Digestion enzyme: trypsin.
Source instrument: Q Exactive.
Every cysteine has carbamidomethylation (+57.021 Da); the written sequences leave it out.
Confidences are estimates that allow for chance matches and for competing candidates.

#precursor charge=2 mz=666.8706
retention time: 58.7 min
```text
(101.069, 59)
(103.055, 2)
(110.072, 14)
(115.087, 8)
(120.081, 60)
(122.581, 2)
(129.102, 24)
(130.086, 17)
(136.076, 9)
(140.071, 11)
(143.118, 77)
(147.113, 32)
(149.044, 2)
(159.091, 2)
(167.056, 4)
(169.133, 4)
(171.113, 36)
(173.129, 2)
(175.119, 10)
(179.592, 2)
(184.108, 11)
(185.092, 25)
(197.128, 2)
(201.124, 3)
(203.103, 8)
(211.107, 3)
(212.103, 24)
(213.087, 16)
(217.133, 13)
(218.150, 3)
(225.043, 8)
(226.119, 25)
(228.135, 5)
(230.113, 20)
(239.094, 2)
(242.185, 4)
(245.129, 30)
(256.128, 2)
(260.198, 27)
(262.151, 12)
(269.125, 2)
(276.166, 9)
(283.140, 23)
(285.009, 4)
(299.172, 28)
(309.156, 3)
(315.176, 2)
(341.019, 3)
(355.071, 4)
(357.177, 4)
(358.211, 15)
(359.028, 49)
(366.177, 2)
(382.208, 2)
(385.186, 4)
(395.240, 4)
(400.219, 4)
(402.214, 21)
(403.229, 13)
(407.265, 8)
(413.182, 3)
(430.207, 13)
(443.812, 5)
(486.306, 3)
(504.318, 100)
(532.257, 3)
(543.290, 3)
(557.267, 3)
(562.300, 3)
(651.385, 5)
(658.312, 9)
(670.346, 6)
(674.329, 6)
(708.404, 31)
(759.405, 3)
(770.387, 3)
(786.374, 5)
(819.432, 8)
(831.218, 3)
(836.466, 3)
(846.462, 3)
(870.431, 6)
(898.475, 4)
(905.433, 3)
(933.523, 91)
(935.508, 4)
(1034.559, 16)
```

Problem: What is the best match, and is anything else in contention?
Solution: AVQTPQGFPFLK (confident, 99%)

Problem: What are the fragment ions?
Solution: 120.08 is imm(F), 129.10 is y1-H2O, 130.09 is y1-NH3, 143.12 is a2, 147.11 is y1, 171.11 is b2, 212.10 is internal-QT-H2O, 217.13 is internal-FP-CO, 226.12 is internal-PQ, 228.14 is internal-VQ, 230.11 is internal-QT, 242.19 is y2-H2O, 245.13 is internal-FP, 260.20 is y2, 283.14 is internal-PQG, 299.17 is b3, 358.21 is internal-PFL, 382.21 is b4-H2O, 400.22 is b4, 407.27 is y3, 430.21 is internal-PQGF, 486.31 is y4-H2O, 504.32 is y4, 651.39 is y5, 674.33 is internal-PQGFPF, 708.40 is y6, 819.43 is y7-NH3, 836.47 is y7, 933.52 is y8, 1034.56 is y9

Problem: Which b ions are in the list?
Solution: b2, b3 and b4.

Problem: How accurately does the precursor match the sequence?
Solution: Calc. m/z 666.8692, error +2.2 ppm.

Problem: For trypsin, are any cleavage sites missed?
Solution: No, none.

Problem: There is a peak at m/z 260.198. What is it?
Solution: m/z 260.198 is due to y2, that is, the last 2 residues (LK), charge 1+.